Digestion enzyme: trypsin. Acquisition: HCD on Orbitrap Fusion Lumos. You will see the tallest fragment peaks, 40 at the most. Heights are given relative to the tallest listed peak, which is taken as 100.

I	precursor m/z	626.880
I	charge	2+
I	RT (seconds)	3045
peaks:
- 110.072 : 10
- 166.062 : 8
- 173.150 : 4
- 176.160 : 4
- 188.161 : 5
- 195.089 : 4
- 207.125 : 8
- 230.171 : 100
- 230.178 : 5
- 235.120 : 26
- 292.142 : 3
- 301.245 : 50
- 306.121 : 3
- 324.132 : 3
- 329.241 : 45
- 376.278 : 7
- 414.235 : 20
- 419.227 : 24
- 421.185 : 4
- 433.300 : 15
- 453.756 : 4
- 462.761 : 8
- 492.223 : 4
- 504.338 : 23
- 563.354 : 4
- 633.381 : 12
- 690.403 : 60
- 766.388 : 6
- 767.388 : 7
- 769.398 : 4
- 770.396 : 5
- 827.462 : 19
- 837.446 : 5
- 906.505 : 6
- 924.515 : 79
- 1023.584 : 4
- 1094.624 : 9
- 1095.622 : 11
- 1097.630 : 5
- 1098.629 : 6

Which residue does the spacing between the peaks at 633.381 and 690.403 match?
Difference 57.022, in line with glycine (G) (residue mass 57.021).

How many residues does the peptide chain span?
Residue count: 8.

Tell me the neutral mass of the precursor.
1251.745 Da [(m/z − 1.00728) × 2].

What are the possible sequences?
[+229.1629]-VPHGEAGK[+229.1629]
Estimated confidence: 99%

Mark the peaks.
110.07 (imm H), 195.09 (int(HG)), 207.13 (int(PH-CO)), 230.17 (whole tag), 235.12 (int(PH)), 292.14 (int(PHG)), 301.25 (a1), 306.12 (int(HGE-H2O)), 324.13 (int(HGE)), 329.24 (b1), 376.28 (y1), 414.24 (y6 2+), 421.19 (int(PHGE)), 433.30 (y2), 453.76 (y7-H2O 2+), 462.76 (y7 2+), 492.22 (int(PHGEA)), 504.34 (y3), 563.35 (b3), 633.38 (y4), 690.40 (y5), 827.46 (y6), 906.51 (y7-H2O), 924.52 (y7)

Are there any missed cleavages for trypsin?
No site was missed.

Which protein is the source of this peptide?
DNA-directed RNA polymerase subunit beta (rpoB, B8G1V8), residues 781 to 788.

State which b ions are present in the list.
b1 and b3.